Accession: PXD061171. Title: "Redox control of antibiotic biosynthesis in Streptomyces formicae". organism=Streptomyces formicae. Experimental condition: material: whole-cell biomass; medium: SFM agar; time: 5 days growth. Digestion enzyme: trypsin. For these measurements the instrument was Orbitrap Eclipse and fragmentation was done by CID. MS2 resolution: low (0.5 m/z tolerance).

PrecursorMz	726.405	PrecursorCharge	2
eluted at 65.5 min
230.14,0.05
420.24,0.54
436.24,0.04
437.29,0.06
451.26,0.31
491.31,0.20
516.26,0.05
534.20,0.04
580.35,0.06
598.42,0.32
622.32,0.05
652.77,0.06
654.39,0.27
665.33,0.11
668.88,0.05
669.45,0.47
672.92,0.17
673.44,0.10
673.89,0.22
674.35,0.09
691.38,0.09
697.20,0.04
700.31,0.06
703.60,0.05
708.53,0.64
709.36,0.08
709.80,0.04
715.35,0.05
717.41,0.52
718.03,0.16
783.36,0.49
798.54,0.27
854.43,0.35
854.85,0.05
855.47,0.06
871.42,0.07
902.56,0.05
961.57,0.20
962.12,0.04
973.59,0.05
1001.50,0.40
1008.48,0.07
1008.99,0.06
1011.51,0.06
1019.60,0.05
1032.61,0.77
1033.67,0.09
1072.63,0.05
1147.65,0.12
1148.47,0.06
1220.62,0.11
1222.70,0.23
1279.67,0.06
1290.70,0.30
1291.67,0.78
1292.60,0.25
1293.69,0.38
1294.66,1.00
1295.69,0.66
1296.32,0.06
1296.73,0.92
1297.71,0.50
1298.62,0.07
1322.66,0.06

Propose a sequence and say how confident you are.
[TMTpro]-DAYEAFK[TMTpro]
Confidence in the match: 0.99

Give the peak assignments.
y6+ = 1032.61; b1+ = 420.24; parent-H2O++ = 717.41; b4+ = 783.36; y3+ = 669.45; b6+ = 1001.50; b5+ = 854.43; y2+ = 598.42; y1+ = 451.26; y4+ = 798.54; b3+ = 654.39; y5+ = 961.57; b2+ = 491.31; y6+ isotope = 1033.67; y2-H2O+ = 580.35; a6+ = 973.59

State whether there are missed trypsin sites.
Missed cleavages: none.

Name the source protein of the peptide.
Uncharacterized protein (KY5_6299c, A0A291QIG5), residues 74 to 80.

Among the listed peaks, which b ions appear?
b1, b2, b3, b4, b5 and b6.

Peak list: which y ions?
y1, y2, y3, y4, y5 and y6.